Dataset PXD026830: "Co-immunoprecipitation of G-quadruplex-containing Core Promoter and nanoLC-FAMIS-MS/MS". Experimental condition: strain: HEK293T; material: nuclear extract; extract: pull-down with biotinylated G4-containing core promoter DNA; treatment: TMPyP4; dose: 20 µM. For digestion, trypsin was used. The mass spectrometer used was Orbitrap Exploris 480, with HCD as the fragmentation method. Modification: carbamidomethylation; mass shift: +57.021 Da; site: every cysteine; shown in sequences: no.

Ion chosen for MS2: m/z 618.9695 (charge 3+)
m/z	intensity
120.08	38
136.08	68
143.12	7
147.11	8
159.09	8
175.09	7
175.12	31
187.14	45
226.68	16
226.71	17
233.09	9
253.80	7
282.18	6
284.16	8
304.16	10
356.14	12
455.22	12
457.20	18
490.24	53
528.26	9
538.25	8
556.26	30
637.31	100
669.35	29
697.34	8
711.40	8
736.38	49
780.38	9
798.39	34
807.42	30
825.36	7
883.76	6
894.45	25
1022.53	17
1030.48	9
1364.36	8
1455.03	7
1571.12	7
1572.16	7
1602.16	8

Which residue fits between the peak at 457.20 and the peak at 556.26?
The spacing comes out at 99.06. That corresponds to valine (V), residue mass 99.07.

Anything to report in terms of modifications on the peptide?
Negative.

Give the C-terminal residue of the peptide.
Arginine, symbol R.

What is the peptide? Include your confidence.
TPEEVIEYSAVFWER
Confidence: confident, 99%

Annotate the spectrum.
y1	175.12
y2	304.16
y3	490.24
y4	637.31
y5	736.38
y6	807.42
y7	894.45
b4	457.20
b5	556.26
b6	669.35
b7	798.39
b5-H2O	538.25
b7-H2O	780.38
b9-H2O	1030.48
a5	528.26
internal-PEE	356.14
internal-PEEV	455.22
internal-PEEVIE	697.34
immonium F	120.08
immonium Y	136.08
immonium W	159.09

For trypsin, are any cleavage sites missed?
Zero missed sites.

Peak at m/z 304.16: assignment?
The peak at m/z 304.16 belongs to y2, i.e. the last 2 residues (ER), charge 1+.